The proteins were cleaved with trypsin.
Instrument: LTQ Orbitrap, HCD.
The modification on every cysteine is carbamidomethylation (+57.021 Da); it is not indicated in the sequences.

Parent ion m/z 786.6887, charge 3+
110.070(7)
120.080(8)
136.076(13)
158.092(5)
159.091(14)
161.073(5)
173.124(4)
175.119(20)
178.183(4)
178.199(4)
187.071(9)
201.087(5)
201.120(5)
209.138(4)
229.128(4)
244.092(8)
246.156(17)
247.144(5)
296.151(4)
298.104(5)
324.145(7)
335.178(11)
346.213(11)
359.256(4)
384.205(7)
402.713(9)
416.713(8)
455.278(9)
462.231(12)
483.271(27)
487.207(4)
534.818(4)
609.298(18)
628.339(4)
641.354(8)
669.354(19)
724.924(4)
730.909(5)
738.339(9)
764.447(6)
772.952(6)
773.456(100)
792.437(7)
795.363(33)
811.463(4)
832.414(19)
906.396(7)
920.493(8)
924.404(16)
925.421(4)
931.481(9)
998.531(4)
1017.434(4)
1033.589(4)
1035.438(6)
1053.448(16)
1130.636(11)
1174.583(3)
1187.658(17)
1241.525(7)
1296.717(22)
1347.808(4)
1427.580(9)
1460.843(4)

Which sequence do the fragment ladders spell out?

The precursor's neutral mass is 2357.044 Da, given m/z 786.6887 and charge 3+.

y ladder (C-terminus first), start = water + proton (19.018):
y1 175.119: +156.101 = R
y2 246.156: +71.037 = A
y4 462.231: +216.075 = a gap (could be D + T, or E + S, in either order)
y5 609.298: +147.067 = F
y6 738.339: +129.041 = E
y7 795.363: +57.024 = G
y8 924.404: +129.041 = E
y9 1053.448: +129.044 = E
y11 1241.525: +188.077 = a gap (could be G + M, or S + T, in either order)
y13 1427.580: +186.055 = a gap (could be A + D, or E + G, in either order)
The whole peptide (MH+) lies 930.47 above the last y ion, matching a gap that this step does not resolve

b ladder from the N-terminus, baseline proton = 1.007:
b2 247.144: +246.137 = a gap (could be F + V, in either order)
b3 346.213: +99.069 = V
b4 483.271: +137.058 = H
b5 669.354: +186.083 = W
b6 832.414: +163.060 = Y
b7 931.481: +99.067 = V

What the steps support is [246.137]VHWYV[186.055][188.077]EEGEF[216.075]AR; they leave the rest open.

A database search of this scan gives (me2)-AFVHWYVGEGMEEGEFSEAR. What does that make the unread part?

(me2)-AF weighs 246.137, for the gap of 246.137.
GE weighs 186.064, for the gap of 186.055.
GM weighs 188.062, for the gap of 188.077.
SE weighs 216.075, for the gap of 216.075.
The whole peptide comes to 2357.042 Da, against 2357.044 measured.

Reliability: probable, 90%
Annotation: y7 at 795.363 | b4 at 483.271 | y1 at 175.119 | b5 at 669.354 | b6 at 832.414 | y5 at 609.298 | y2 at 246.156 | y8 at 924.404 | y9 at 1053.448 | imm W at 159.091 | imm Y at 136.076 | y4 at 462.231 | b3 at 346.213 | b5^2 at 335.178 | GE internal at 187.071 | a4 at 455.278 | y13 at 1427.580 | b7 at 931.481 | y6 at 738.339 | b6^2 at 416.713 | imm F at 120.080 | GEG internal at 244.092 | a5 at 641.354 | y11 at 1241.525 | y8-18 at 906.396 | imm H at 110.070 | HW internal at 324.145 | FVH internal at 384.205 | y9-18 at 1035.438 | y1-17 at 158.092 | b2 at 247.144 | EA internal at 201.087 | y5-18^2 at 296.151 | y2-17 at 229.128 | HWY internal at 487.207